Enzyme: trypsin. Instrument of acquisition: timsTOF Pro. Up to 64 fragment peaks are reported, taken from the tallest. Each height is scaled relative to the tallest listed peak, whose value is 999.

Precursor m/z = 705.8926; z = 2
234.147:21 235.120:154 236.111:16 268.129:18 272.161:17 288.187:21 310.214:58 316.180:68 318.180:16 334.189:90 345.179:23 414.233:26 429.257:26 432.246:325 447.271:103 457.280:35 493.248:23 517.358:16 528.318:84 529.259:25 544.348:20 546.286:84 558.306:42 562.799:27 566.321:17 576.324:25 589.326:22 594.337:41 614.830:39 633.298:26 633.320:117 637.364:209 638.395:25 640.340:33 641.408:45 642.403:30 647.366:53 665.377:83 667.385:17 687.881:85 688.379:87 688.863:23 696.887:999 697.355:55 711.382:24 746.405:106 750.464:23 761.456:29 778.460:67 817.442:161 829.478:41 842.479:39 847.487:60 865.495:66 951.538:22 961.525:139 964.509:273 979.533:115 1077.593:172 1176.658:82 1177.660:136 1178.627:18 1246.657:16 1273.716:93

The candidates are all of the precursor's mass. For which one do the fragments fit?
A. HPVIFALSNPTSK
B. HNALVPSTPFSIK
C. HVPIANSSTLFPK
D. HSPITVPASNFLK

The peptide is HPVIFALSNPTSK (A).

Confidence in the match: 99%
Fragment ions: 234.147 y2 | 235.120 b2 | 272.161 int ALS | 310.214 int PVI | 316.180 b3-H2O | 334.189 b3 | 414.233 y4-H2O | 429.257 b4-H2O | 432.246 y4 | 447.271 b4 | 457.280 int PVIF | 528.318 int PVIFA | 529.259 y5-NH3 | 546.286 y5 | 576.324 b5-H2O | 589.326 b11(2+) | 594.337 b5 | 633.320 y6 | 637.364 y12(2+) | 647.366 b6-H2O | 665.377 b6 | 696.887 prec-H2O(2+) | 746.405 y7 | 750.464 a7 | 778.460 b7 | 817.442 y8 | 847.487 b8-H2O | 865.495 b8 | 951.538 a9 | 961.525 b9-H2O | 964.509 y9 | 979.533 b9 | 1077.593 y10 | 1176.658 y11 | 1246.657 b12-H2O | 1273.716 y12